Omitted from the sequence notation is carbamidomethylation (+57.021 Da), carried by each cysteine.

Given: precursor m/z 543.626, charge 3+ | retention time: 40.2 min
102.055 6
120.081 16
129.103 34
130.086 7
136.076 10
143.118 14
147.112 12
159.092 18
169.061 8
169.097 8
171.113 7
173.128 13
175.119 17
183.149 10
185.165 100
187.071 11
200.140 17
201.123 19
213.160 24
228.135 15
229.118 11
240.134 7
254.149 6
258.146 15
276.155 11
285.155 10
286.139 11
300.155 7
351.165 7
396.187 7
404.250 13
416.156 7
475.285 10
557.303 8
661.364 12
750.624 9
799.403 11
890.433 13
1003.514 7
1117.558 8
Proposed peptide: IVEGLNLNDWAKEK
Certainty: almost certain, 99%
Also possible: -
Mods: none; Theoretical neutral mass: 1627.8570 Da; Share of listed intensity explained: 77%; Backbone bonds with an ion: 9 of 13; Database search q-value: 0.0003
Marked peaks: immonium E at 102.06, y1-H2O at 129.10, y1-NH3 at 130.09, int. GL-CO at 143.12, y1 at 147.11, immonium W at 159.09, int. EG-H2O at 169.06, int. GL at 171.11, a2 at 185.17, int. EG at 187.07, int. AK at 200.14, int. VE-CO at 201.12, b2 at 213.16, int. LN at 228.14, int. VE at 229.12, y2-H2O at 258.15, y2 at 276.16, int. GLN at 285.16, int. VEG at 286.14, int. EGL at 300.16, y3 at 404.25, int. NDW at 416.16, y4 at 475.29, y5 at 661.36, y7 at 890.43, y8 at 1003.51, y9 at 1117.56

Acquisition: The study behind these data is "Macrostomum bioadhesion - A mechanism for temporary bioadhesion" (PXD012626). Organism of origin: Macrostomum lignano. Experimental condition: strain: DV1. Protein digestion was performed with trypsin. Spectra were acquired by HCD fragmentation; the instrument was Q Exactive.